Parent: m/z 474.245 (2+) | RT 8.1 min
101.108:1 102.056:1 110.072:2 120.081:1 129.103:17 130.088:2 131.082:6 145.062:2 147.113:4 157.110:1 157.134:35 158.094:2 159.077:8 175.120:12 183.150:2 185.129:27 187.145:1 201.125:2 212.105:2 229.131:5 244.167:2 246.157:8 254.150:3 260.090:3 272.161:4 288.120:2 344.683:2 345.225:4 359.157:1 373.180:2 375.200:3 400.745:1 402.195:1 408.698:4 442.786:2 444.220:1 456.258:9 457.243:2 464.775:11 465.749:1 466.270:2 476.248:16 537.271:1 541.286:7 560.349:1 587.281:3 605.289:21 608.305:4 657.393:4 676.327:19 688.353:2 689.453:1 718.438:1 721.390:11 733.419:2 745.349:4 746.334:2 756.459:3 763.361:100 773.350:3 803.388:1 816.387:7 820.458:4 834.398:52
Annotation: 763.361 -> y7, 834.398 -> y8, 157.134 -> a2, 185.129 -> b2, 605.289 -> y5, 676.327 -> y6, 476.248 -> y4, 175.120 -> y1, 246.157 -> y2, 159.077 -> internal-AS, 816.387 -> y8-18, 131.082 -> internal-AS-28, 229.131 -> y2-17, 272.161 -> b3, 745.349 -> y7-18, 408.698 -> y8-18^2+, 254.150 -> b3-18, 375.200 -> y3, 587.281 -> y5-18, 373.180 -> y7-18^2+, 244.167 -> a3, 746.334 -> y7-17, 158.094 -> y1-17, 288.120 -> internal-SAE, 102.056 -> E immonium, 157.110 -> y1-18, 359.157 -> internal-ASAE
Sequences that fit:
1) LASAETEAR	99%
Chemical formula: C38H66N12O16 | Monoisotopic mass: 946.4720 Da | Intensity explained: 74% | Bonds covered: 8 of 8 | Observed mass: 946.475 Da | Residues the ladder does not order: none

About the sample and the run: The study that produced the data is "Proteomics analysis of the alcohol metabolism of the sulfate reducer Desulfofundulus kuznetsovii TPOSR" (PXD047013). Sample origin: Desulfofundulus sp. TPOSR. Sample conditions: strain: TPOSR (DSM 110707); genome: GCF_011393055.1; material: cells; treatment: lactate (20 mM) as electron donor; time: mid-exponential phase. The peptides come from proteins digested with trypsin. Recorded with HCD fragmentation (instrument: Orbitrap Exploris 480).